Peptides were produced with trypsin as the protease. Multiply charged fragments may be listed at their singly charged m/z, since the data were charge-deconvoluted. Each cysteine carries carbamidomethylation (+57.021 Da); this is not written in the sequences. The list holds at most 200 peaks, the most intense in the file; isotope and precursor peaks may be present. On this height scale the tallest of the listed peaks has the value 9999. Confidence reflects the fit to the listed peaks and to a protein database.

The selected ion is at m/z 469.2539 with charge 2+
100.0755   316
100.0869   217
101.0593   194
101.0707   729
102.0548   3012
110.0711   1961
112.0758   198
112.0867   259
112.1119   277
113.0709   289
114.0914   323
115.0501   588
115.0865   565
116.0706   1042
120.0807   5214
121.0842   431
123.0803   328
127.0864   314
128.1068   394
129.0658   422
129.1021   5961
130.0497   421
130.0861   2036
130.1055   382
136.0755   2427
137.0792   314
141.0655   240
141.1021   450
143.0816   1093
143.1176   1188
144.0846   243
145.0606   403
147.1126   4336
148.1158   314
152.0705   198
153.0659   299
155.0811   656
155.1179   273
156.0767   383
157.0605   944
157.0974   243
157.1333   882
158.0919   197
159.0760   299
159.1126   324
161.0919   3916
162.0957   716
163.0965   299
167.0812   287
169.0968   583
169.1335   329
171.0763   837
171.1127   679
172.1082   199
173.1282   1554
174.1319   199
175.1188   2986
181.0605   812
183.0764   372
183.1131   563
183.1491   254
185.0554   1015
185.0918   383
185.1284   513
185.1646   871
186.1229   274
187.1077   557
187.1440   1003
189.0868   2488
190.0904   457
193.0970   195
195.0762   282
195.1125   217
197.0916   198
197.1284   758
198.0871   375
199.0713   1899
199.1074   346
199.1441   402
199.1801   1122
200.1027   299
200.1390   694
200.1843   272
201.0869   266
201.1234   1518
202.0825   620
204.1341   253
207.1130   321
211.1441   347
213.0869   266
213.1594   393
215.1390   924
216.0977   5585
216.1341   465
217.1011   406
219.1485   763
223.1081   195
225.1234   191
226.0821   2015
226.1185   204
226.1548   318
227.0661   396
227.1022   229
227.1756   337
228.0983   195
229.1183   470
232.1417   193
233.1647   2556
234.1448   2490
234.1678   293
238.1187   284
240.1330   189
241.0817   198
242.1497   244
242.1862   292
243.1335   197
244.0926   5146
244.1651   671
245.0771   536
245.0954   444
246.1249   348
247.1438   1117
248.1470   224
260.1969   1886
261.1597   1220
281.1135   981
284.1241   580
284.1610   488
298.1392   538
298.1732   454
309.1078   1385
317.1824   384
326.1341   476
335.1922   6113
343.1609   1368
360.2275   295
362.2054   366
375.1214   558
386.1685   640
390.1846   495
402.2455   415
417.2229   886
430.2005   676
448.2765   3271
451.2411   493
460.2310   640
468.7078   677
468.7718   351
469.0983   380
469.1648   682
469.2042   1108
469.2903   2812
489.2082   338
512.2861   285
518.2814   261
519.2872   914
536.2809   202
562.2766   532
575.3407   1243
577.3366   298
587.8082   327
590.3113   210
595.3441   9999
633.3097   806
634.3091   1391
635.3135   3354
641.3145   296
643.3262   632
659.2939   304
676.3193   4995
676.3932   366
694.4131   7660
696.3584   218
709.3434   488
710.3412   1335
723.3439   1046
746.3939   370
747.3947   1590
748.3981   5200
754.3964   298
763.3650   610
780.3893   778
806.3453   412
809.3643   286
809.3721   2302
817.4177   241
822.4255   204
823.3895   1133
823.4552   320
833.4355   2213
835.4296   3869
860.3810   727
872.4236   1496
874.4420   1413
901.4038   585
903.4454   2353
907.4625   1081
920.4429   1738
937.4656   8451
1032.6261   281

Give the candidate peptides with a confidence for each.
  NEVFITSK	0.99

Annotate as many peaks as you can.
mz,ion
102.0548,imm E
120.0807,imm F
121.0842,imm F iso1
129.1021,y1-H2O
130.0861,y1-NH3
130.1055,y1-H2O iso1
147.1126,y1
148.1158,y1 iso1
216.0977,a2
216.1341,y2-H2O
217.1011,a2 iso1
226.0821,b2-H2O
227.0661,b2-NH3
234.1448,y2
244.0926,b2
245.0954,b2 iso1
298.1732,y5(2+)
317.1824,y3-H2O
326.1341,b3-NH3
335.1922,y3
343.1609,b3
360.2275,int VFI
362.2054,int FIT
448.2765,y4
577.3366,y5-H2O
595.3441,y5
694.4131,y6
823.4552,y7

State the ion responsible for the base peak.
m/z 595.3441 is identified as y5, representing the last 5 residues (FITSK), charge 1+.

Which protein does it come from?
Methylecgonone reductase-like (LOC104224214, A0A1U7WIQ0, Nicotiana sylvestris), residues 80 to 87 (shared; other genes: 3).